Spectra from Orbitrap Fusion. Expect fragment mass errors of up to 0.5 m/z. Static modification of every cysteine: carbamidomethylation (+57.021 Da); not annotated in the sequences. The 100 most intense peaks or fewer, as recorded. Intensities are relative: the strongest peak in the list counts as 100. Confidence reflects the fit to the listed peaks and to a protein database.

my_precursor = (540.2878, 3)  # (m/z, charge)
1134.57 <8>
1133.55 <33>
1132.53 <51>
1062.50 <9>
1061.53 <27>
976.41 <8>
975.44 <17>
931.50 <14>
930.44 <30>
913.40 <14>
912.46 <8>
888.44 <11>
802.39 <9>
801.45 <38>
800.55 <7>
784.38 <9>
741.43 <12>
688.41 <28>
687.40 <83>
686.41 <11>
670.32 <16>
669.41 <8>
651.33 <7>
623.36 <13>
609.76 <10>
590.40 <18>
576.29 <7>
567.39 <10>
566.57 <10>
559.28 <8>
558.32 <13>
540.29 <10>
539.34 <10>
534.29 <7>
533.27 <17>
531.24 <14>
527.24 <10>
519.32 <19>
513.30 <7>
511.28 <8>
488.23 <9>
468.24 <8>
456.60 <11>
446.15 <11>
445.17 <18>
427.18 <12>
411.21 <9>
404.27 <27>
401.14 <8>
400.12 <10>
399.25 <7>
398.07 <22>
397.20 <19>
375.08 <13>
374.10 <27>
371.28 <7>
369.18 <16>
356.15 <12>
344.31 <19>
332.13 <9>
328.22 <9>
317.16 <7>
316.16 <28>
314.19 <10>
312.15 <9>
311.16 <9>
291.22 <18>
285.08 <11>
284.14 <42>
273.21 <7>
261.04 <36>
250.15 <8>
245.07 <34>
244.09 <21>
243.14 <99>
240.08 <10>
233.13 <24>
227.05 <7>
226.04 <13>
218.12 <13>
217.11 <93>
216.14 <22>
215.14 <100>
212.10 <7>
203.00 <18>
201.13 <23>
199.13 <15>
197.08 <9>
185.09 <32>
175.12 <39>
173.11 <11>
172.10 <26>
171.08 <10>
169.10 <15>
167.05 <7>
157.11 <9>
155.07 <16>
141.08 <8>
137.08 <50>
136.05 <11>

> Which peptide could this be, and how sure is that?
LEMIAMENPADLK(+8)K(+8)
Confidence: almost certain

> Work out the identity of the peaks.
137.08 [y1-H2O] | 155.07 [y1] | 215.14 [a2] | 243.14 [b2] | 273.21 [y2-H2O] | 291.22 [y2] | 344.31 [y6++] | 356.15 [b3-H2O] | 374.10 [b3] | 404.27 [y3] | 519.32 [y4] | 531.24 [y9++] | 590.40 [y5] | 623.36 [y11++] | 669.41 [y6-H2O] | 687.40 [y6] | 688.41 [y6 13C] | 801.45 [y7] | 802.39 [y7 13C] | 912.46 [y8-H2O] | 930.44 [y8] | 931.50 [y8 13C] | 1061.53 [y9] | 1062.50 [y9 13C] | 1132.53 [y10] | 1133.55 [y10 13C]

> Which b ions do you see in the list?
b2 and b3.